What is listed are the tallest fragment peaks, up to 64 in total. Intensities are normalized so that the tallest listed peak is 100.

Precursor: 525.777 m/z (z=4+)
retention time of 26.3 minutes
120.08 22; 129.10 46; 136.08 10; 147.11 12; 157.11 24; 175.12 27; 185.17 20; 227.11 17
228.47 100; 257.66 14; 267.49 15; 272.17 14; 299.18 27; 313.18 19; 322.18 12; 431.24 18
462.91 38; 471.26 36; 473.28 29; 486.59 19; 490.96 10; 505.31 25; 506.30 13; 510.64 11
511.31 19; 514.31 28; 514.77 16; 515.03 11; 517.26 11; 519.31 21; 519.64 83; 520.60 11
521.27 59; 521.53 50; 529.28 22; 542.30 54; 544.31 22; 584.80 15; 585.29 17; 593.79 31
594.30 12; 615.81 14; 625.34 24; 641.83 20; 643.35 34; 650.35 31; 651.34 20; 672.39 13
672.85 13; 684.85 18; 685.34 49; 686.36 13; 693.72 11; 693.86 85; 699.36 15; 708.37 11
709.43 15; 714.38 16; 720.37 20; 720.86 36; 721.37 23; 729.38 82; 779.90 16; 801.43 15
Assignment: SRLNATASLEQERSERPR
Reliability: near certain
Mods: none
Theoretical neutral mass: 2099.0832 Da
Intensity explained: 57%
Source protein: Wolframin (WFS1, O76024)
Neutral mass: 2099.079 Da
Stretches of unproven order: S1-N4, Q11-E12, R13-R16
Ion assignments:
y11 2+ 693.86
y12 2+ 729.38
precursor-H2O 4+ 521.27
b5 542.30
precursor-NH3 4+ 521.53
y11-NH3 2+ 685.34
y11 3+ 462.91
b4 471.26
y12-NH3 2+ 720.86
b6 643.35
y9 2+ 593.79
y10 2+ 650.35
a5 514.31
y1 175.12
b6-H2O 625.34
y1-H2O 157.11
y8 2+ 529.28
b12-H2O 2+ 641.83
b13-NH3 2+ 720.37
y12 3+ 486.59
b6-H2O 2+ 313.18
y11-H2O 2+ 684.85
y9-NH3 2+ 585.29
b2-NH3 227.11
y13 2+ 779.90
b7 714.38
y6 3+ 267.49
y9-H2O 2+ 584.80
b8 801.43
y2 272.17
b6 2+ 322.18

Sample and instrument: Origin (species): Homo sapiens. Conditions of this sample: strain: HEK-293T; material: nuclear extract; extract: mNeonGreen-Trap immunoprecipitation. Digestion enzyme: trypsin. Mass spectrometer Orbitrap Exploris 480, fragmentation HCD.